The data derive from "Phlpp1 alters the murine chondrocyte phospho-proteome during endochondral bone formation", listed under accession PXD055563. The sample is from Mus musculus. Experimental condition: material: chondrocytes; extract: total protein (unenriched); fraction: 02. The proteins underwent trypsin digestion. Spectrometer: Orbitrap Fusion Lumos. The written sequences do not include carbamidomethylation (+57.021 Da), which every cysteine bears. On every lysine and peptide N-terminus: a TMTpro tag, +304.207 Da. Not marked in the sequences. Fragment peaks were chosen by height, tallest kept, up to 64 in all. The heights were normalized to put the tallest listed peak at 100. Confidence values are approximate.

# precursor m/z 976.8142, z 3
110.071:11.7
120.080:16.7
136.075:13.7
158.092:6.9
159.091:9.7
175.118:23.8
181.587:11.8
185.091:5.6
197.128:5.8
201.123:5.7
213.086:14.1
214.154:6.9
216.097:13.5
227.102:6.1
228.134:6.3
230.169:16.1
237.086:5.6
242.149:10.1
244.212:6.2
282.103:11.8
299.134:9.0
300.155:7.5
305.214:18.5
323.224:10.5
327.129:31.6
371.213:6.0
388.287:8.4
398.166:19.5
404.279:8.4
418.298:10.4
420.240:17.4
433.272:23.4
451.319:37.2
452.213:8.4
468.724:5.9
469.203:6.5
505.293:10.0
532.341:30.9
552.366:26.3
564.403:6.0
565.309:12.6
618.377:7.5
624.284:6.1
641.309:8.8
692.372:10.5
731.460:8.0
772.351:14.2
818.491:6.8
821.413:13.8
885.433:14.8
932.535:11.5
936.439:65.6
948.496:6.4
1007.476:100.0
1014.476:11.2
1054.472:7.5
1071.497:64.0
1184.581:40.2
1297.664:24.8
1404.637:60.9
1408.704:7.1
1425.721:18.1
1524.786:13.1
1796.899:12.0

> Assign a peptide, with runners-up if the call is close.
QVCEDAPDNAVQLLGELMNQSHR, 0.99

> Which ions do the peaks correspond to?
{"1007.48": "b6", "936.44": "b5", "1071.50": "y9", "1404.64": "b10", "1184.58": "y10", "327.13": "internal PDN", "532.34": "b2", "1297.66": "y11", "175.12": "y1", "433.27": "b1", "398.17": "internal APDN", "305.21": "tag ion", "1425.72": "y12", "885.43": "y7", "772.35": "y6", "213.09": "internal PD", "821.41": "b4", "216.10": "internal QS", "1524.79": "y13", "110.07": "H immonium", "1014.48": "y8", "692.37": "b3", "242.15": "internal QL", "641.31": "y5", "300.16": "internal LGE", "1054.47": "y9-NH3", "1408.70": "y12-NH3", "158.09": "y1-NH3", "214.15": "internal QL-CO", "228.13": "internal VQ", "624.28": "y5-NH3", "185.09": "internal PD-CO"}

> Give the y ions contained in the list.
y1, y5, y6, y7, y8, y9, y10, y11, y12 and y13.